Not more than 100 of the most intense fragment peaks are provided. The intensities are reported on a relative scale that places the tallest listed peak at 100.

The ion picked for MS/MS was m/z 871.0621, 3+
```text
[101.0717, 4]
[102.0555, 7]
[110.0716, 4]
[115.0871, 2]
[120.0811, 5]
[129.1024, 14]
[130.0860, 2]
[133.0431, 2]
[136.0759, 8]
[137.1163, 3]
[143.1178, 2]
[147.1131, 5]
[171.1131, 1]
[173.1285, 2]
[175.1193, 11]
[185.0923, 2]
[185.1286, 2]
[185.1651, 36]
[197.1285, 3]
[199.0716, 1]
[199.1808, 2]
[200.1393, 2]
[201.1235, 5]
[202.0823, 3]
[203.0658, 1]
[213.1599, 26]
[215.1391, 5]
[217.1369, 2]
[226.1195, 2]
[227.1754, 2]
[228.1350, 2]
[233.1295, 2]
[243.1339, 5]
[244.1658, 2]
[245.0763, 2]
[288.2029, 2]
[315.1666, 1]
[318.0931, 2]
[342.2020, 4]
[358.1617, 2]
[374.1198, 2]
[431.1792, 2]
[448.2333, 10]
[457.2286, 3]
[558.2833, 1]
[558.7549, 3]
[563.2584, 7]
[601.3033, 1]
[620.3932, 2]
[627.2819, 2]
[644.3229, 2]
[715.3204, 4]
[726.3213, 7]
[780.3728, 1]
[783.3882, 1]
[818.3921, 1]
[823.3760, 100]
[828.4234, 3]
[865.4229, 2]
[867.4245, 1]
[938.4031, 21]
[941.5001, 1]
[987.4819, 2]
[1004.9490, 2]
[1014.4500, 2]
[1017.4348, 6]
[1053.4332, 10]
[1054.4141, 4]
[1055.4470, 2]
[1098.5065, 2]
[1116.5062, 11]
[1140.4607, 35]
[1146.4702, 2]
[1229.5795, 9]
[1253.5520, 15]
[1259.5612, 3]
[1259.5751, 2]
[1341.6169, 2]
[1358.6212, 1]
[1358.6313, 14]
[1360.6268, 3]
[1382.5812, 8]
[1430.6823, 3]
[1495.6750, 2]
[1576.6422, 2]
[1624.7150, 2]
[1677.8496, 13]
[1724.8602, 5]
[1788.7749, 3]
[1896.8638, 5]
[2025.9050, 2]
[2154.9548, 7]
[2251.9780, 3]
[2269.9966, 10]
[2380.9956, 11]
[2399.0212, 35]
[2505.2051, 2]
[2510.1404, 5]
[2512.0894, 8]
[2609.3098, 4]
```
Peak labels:
102.0555 → imm(E)
133.0431 → imm(C(cam))
136.0759 → imm(Y)
173.1285 → LS-CO internal
175.1193 → y1
185.1651 → a2
201.1235 → LS internal
203.0658 → SD internal
213.1599 → b2
215.1391 → LE-CO internal
243.1339 → LE internal
245.0763 → ED internal
288.2029 → y2
318.0931 → SDD internal
342.2020 → b3
358.1617 → LED internal
374.1198 → EDE internal
431.1792 → LSDD internal
448.2333 → y3
457.2286 → b4
558.7549 → b10²⁺
563.2584 → y4
627.2819 → y10²⁺
715.3204 → b6
726.3213 → y5
823.3760 → y6
938.4031 → y7
1004.9490 → y17-NH3²⁺
1053.4332 → y8
1098.5065 → b10-H2O
1116.5062 → b10
1140.4607 → y9
1229.5795 → b11
1253.5520 → y10
1341.6169 → b12-NH3
1358.6313 → b12
1382.5812 → y11
1495.6750 → y12
1624.7150 → y13
1896.8638 → y16
2025.9050 → y17
2154.9548 → y18
2251.9780 → y19-H2O
2269.9966 → y19
2380.9956 → y20-H2O
2399.0212 → y20
2512.0894 → y21
Proposed peptide: VLEDEEGSKEIELSDDPYDC(+57.02)IR (firm)
Mods: carbamidomethylation on C20
Intensity explained: 76%
Bond coverage: 19 of 21
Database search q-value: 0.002
Taxon: Gallus gallus
Measured neutral mass: 2610.164 Da
Order taken from the database: G7-K9

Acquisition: Origin (species): Gallus gallus. Sample details: material: mitotic chromosome scaffold; silac mix: SMC2 on versus SMC2 off. Digest: trypsin. Analysis was carried out on LTQ Orbitrap Velos.